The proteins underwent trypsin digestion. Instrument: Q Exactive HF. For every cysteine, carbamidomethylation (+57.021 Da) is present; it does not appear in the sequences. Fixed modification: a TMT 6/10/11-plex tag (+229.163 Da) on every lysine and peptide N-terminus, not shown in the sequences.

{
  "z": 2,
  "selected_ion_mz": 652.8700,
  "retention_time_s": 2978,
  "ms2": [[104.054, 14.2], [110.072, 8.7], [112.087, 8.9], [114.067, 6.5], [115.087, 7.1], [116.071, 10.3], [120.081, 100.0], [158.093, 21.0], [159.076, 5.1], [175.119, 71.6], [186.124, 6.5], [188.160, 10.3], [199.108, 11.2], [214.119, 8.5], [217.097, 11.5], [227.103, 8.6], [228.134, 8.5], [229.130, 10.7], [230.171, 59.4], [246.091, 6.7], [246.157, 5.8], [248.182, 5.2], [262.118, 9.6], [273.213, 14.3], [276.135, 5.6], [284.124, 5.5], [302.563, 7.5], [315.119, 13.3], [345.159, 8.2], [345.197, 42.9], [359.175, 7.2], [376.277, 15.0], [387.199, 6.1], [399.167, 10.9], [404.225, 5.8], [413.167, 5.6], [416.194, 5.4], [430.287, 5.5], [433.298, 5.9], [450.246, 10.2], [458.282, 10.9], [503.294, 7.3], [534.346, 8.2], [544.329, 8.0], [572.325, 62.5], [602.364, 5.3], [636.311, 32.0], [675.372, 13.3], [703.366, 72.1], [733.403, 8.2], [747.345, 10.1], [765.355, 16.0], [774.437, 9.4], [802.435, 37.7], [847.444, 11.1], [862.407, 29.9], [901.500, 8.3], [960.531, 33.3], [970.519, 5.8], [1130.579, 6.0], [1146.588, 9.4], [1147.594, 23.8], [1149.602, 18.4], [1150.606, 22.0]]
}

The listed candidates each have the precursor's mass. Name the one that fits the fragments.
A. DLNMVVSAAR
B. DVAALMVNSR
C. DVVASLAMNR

DLNMVVSAAR, choice A. Matched b and y ions stand at 14 for A, 3 for B and 3 for C.

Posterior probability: 0.90
Explained peaks:
m/z 175.119: y1
m/z 246.157: y2
m/z 404.225: y4
m/z 503.294: y5
m/z 602.364: y6
m/z 733.403: y7
m/z 847.444: y8
m/z 960.531: y9
m/z 345.197: b1
m/z 458.282: b2
m/z 572.325: b3
m/z 703.366: b4
m/z 802.435: b5
m/z 901.500: b6
m/z 158.093: y1-NH3
m/z 229.130: y2-NH3
m/z 387.199: y4-NH3
m/z 970.519: b7-H2O
m/z 430.287: a2
m/z 544.329: a3
m/z 675.372: a4
m/z 774.437: a5
m/z 159.076: int. SA
m/z 228.134: int. LN
m/z 246.091: int. NM
m/z 345.159: int. NMV
m/z 359.175: int. LNM
m/z 104.054: imm(M)
m/z 112.087: imm(R-NH3)
m/z 230.171: whole tag